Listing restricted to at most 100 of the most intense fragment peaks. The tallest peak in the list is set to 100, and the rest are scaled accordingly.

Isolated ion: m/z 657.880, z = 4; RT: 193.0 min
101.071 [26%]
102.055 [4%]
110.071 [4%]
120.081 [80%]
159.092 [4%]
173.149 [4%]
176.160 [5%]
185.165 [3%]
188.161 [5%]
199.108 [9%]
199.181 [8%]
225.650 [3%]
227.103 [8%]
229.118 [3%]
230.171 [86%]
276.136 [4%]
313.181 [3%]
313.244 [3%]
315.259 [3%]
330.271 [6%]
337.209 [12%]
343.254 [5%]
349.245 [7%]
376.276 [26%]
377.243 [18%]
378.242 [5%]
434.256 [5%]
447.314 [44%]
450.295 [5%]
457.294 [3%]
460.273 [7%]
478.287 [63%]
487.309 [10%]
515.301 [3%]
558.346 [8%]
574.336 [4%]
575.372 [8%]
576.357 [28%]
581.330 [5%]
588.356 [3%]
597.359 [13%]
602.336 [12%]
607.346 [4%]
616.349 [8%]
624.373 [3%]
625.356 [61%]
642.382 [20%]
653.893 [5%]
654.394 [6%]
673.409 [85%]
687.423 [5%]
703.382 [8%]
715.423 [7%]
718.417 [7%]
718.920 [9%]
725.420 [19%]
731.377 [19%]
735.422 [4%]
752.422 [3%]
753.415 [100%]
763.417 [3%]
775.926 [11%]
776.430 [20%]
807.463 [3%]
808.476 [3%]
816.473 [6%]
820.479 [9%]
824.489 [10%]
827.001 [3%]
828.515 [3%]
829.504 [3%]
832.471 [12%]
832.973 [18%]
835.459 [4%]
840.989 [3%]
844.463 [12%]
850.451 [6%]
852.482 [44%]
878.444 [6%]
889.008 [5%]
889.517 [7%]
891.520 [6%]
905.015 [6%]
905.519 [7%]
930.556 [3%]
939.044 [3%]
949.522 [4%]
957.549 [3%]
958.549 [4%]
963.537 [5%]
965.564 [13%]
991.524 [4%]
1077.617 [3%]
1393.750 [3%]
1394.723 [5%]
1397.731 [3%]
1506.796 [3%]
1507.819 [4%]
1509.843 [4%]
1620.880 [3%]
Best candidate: (tmt)-FTFQVLIDEK(tmt)EFPEAK(tmt) (high)
Intensity explained: 80%; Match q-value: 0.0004; Species: Mus musculus; Observed mass: 2627.491 Da; Order not fixed by the main ion series: none
Fragment matches:
* 753.415 = b4
* 230.171 = intact tag
* 673.409 = y4
* 120.081 = imm(F)
* 478.287 = b2
* 625.356 = b3
* 852.482 = b5
* 447.314 = y2
* 576.357 = y3
* 376.276 = y1
* 101.071 = imm(Q)
* 776.430 = y9 2+ M+1
* 731.377 = DEK(tmt)E internal
* 725.420 = a4
* 377.243 = b1
* 832.973 = y10 2+ M+1
* 597.359 = a3
* 965.564 = b6
* 337.209 = y4 2+
* 602.336 = DEK(tmt) internal
* 832.471 = y10 2+
* 775.926 = y9 2+
* 487.309 = EK(tmt) internal
* 824.489 = a5
* 820.479 = y5
* 199.108 = PE-CO internal
* 718.920 = y8 2+ M+1
* 558.346 = y3-H2O
* 227.103 = PE internal
* 616.349 = EK(tmt)E internal
* 889.517 = y11 2+ M+1
* 718.417 = y8 2+
* 460.273 = b2-H2O
* 905.519 = b11 2+ M+1
* 349.245 = a1
* 715.423 = IDEK(tmt) internal
* 654.394 = y7 2+ M+1
* 905.015 = b11 2+
* 450.295 = a2
* 889.008 = y11 2+
* 653.893 = y7 2+
* 949.522 = y6
* 276.136 = FQ internal
* 102.055 = imm(E)
* 835.459 = b5-NH3
* 607.346 = b3-H2O
* 229.118 = ID internal
* 763.417 = EK(tmt)EF internal

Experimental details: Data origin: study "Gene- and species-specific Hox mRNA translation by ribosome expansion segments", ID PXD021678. Derived from Mus musculus. Sample details: strain: C3H/10T1/2; material: cell lysate; extract: 4xS1m aptamer RNA pulldown, RNase A eluate. The protease used was trypsin. MS/MS on LTQ Orbitrap Elite, fragmentation by HCD.